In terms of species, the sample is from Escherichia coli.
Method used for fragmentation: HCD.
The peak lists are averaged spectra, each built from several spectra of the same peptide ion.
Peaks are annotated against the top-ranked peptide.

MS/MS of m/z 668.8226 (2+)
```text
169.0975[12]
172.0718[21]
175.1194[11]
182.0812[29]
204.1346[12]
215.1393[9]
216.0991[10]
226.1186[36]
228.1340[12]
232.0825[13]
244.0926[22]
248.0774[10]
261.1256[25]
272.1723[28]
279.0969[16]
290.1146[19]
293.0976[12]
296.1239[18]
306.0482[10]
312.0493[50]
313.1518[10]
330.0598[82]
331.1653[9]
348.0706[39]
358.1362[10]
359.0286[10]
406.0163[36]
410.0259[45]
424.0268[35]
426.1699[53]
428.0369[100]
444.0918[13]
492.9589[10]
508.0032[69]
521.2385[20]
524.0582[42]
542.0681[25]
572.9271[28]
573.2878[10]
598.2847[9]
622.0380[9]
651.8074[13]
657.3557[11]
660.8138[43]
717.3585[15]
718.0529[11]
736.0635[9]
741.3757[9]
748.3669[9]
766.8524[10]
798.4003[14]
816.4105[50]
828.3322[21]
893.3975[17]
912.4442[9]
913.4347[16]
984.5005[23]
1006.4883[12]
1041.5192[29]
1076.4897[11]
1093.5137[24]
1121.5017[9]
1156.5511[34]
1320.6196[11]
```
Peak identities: y1 +Y = 182.0812, y2 +N = 296.1239, y5 +PAG = 521.2385, y8 +KED = 893.3975, y9 +L = 1006.4883, y10 +S = 1093.5137, b4 = 331.1653, b8 = 816.4105, b10 +PA = 984.5005, b11 +G = 1041.5192, y2-NH3 = 279.0969, y10-NH3 = 1076.4897, b3-H2O = 226.1186, b4-H2O = 313.1518, b8-H2O = 798.4003
Sequences that fit: {"GSVSLKEDPAGNY": "99%"}
Mods: none | Elemental formula: C57H89N15O22 | Theoretical neutral mass: 1335.6307 Da | Explained intensity: 22% | Protein match: Transketolase 2 (tktB, P33570) | Order not shown by the fragments: G1-V3, K6-D8, P9-A10